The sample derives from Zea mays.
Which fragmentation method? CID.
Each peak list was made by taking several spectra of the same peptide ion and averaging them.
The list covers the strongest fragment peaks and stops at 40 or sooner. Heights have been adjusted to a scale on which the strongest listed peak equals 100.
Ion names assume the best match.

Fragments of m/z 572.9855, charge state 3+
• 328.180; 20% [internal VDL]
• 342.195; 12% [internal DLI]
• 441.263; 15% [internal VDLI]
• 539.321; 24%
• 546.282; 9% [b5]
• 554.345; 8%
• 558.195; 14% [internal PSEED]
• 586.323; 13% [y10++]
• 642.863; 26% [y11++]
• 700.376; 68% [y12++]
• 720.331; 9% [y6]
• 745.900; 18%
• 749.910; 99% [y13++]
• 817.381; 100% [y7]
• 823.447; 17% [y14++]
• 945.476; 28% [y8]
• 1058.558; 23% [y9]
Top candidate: AFVDLILKPSEEDLK [99%]
PTMs: none
Formula: C79H129N17O25
Monoisotopic mass: 1715.9346 Da